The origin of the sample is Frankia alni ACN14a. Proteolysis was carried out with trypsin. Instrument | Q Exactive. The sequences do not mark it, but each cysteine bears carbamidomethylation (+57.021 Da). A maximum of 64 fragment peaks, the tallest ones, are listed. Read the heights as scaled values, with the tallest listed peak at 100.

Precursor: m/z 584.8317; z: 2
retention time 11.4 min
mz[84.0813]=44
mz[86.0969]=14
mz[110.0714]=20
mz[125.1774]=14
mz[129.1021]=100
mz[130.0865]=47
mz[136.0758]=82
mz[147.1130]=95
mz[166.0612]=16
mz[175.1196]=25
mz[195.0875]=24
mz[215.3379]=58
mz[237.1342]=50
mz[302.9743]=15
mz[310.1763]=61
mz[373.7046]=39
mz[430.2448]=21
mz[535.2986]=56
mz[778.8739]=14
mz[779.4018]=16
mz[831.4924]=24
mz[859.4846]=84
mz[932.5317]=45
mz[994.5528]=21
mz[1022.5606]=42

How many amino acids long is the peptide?
The peptide has 10 residues.

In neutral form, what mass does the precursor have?
1167.649 Da, where the mass equals 2 times (m/z − 1.00728).

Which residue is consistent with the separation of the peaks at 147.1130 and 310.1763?
Here the gap is 163.0633, a match for tyrosine (Y) with its residue mass of 163.0633.

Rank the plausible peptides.
VHNRPAALYK
Confidence in the match: very strong
Next best: -

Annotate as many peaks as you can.
- y1-H2O, 129.10
- y1, 147.11
- b8, 859.48
- imm. Y, 136.08
- y2, 310.18
- y9^2, 535.30
- b2, 237.13
- y1-NH3, 130.09
- y8, 932.53
- imm. K-NH3, 84.08
- b9, 1022.56
- b7^2, 373.70
- a8, 831.49
- b8^2, 430.24
- a9, 994.55
- imm. H, 110.07
- imm. L/I, 86.10

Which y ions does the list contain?
y1, y2, y8 and y9.

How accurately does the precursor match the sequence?
Calculated m/z: 584.8329; error: -2.1 ppm.

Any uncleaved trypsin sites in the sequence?
Missed cleavages: none.

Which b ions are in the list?
b2, b7, b8 and b9.